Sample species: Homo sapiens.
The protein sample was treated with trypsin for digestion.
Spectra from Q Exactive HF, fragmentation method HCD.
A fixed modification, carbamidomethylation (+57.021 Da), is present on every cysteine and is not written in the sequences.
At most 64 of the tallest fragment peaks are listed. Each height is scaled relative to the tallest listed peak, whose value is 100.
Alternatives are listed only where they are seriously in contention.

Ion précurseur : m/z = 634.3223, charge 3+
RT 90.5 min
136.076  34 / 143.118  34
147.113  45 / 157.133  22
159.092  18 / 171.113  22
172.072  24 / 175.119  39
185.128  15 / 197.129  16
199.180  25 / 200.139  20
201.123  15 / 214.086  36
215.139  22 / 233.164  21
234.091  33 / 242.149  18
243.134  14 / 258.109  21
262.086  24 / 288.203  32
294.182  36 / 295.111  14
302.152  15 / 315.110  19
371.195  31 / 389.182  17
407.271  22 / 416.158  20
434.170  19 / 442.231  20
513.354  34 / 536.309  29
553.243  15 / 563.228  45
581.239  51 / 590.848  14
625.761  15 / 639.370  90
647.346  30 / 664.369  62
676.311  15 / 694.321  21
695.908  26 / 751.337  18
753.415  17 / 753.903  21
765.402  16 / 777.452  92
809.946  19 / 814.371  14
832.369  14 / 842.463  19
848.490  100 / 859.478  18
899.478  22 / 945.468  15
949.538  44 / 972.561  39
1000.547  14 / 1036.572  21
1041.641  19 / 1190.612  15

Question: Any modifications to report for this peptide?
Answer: Yes, the peptide carries oxidation on M1.

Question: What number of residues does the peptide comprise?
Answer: Residues: 17.

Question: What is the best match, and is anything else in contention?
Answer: M[Oxidation]SATFIGNNTAIQELFK
Confidence: secure, 99%

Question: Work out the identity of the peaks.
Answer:
* 147.113 = y1
* 294.182 = y2
* 371.195 = internal IQE
* 442.231 = internal AIQE
* 536.309 = y4
* 647.346 = y5-NH3
* 664.369 = y5
* 777.452 = y6
* 848.490 = y7
* 949.538 = y8

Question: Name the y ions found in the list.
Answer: y1, y2, y4, y5, y6, y7 and y8.

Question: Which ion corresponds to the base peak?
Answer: Ion: y7. m/z: 848.490. Corresponds to the last 7 residues (AIQELFK), charge 1+.

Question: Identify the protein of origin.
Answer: Tubulin beta-8 chain (TUBB8, Q3ZCM7), residues 363 to 379.

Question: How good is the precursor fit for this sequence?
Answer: The calculated value is m/z 634.3206, and the resulting error is +2.6 ppm.